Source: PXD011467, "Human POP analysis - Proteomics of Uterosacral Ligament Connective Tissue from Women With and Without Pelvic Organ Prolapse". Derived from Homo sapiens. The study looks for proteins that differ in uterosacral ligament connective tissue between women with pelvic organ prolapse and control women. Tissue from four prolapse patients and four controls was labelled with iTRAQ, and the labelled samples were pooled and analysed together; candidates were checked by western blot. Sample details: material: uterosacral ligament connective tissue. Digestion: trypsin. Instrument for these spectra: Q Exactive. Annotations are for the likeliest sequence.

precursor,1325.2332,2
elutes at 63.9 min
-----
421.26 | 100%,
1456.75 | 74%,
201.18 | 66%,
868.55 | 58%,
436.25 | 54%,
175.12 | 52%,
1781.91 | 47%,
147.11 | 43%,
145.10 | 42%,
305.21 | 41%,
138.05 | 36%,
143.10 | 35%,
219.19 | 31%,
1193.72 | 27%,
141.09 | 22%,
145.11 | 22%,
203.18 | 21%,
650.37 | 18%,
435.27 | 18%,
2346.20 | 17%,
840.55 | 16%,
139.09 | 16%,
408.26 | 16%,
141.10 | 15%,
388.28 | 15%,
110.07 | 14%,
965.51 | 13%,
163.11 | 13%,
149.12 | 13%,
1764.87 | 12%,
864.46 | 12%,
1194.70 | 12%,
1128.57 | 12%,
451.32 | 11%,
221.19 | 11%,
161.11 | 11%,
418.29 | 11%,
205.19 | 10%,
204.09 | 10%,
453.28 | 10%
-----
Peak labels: 175.12 is y(1), 305.21 is whole tag, 408.26 is a(1), 421.26 is y(3), 436.25 is b(1), 840.55 is a(2), 864.46 is y(8), 868.55 is b(2), 965.51 is y(9), 1128.57 is y(10), 1193.72 is b(5), 1456.75 is y(14), 1764.87 is y(17)-17, 1781.91 is y(17)
Assignment: [iTRAQ8plex]-MK[iTRAQ8plex]PLDGSALYTGSALDFVR (prob. 90%)
Formula: C105[13C]14H193N29[15N]2O34S
Calculated monoisotopic mass: 2648.4457 Da
Precursor error: +2.3 ppm
Explained intensity: 50%
Bonds covered: 8 of 18
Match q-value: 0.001
From protein: Collagen alpha-3(VI) chain (COL6A3, P12111)
Neutral mass: 2648.452 Da
Residues the ladder does not order: P3-D5, G6-L9, G12-D16, F17-V18